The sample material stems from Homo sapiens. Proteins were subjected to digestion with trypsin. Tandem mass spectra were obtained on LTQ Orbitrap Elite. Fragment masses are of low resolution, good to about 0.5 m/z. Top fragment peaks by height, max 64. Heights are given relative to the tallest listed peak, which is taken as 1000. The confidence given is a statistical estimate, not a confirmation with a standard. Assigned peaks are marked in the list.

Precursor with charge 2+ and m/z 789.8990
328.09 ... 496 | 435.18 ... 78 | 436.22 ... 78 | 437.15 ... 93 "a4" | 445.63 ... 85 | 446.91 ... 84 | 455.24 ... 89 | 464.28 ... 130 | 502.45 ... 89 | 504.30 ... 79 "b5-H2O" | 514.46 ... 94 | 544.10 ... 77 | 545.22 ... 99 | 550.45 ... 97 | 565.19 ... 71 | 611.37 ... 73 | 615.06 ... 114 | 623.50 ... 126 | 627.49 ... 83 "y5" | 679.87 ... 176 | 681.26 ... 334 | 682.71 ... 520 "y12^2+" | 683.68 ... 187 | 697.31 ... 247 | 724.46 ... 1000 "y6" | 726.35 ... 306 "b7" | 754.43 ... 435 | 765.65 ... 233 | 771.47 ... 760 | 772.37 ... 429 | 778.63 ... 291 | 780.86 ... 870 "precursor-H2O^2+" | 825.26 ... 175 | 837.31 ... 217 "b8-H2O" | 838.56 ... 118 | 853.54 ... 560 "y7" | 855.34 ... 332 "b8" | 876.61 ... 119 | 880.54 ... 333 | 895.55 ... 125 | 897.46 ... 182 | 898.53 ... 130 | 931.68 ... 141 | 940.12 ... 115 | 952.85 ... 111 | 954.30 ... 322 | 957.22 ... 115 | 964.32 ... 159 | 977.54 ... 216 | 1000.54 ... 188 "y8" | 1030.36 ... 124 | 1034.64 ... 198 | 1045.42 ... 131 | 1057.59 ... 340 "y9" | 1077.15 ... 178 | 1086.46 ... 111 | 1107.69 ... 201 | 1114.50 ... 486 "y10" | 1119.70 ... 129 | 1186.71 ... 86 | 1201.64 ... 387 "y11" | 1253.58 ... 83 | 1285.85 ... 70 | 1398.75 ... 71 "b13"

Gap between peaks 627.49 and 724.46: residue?
Measured gap 96.97 versus residue mass 97.05: a match to proline (P).

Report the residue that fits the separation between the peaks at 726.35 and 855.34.
That is a gap of 128.99, so it matches glutamate (E) (residue mass 129.04).

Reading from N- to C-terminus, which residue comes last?
Arginine, written R.

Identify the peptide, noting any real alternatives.
VDYSGGFEPFSVLR[+6.0201]
Match confidence: 99%